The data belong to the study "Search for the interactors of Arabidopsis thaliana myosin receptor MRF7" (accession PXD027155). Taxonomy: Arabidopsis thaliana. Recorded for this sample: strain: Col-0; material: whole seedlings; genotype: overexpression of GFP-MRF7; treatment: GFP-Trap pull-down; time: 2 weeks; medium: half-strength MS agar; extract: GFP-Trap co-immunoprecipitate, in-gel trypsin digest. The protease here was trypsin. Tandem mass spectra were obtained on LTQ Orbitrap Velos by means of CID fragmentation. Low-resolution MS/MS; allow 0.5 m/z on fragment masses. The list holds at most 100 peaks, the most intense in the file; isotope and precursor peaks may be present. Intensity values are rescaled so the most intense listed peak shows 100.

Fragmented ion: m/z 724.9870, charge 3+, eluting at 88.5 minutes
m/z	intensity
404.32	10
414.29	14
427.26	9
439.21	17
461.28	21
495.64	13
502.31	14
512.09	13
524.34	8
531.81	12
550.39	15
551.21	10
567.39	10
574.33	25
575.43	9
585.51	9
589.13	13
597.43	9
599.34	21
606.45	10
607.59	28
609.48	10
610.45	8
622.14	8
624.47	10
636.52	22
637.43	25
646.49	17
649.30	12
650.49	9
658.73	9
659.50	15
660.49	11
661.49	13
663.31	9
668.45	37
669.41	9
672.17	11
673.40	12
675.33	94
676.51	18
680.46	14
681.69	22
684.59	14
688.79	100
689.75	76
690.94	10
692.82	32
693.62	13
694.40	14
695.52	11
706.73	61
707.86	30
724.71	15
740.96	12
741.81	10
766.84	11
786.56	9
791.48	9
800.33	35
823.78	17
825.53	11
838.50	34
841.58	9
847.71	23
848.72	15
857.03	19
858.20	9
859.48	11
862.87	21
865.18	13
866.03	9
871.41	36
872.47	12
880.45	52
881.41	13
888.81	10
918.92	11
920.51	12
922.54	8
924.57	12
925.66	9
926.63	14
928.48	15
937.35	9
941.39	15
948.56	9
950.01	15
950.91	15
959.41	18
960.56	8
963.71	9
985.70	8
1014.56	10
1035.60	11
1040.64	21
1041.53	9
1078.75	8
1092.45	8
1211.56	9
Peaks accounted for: y3 461.28 | y4 574.33 | y5 675.33 | y6 838.50 | y15 2+ 880.45 | b5 414.29 | b11 959.41 | b12 2+ 567.39 | b14 2+ 668.45 | b16 2+ 800.33 | b17 2+ 857.03 | b18 2+ 950.01 | y15-H2O 2+ 871.41 | y4 iso1 575.43 | y5 iso1 676.51 | b11 iso1 960.56
Match: GGADLGNGDTTC(pam)DSYTLWQK
Conf.: 0.90
Alternative assignments: none
PTMs: propionamide on C12 | Chemical formula: C91H137N25O35S | Precursor mass error: -1.7 ppm | Share of listed intensity explained: 26% | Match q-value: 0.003 | Order not fixed by the main ion series: G1-L5, G6-T11, D13-S14, Q19-K20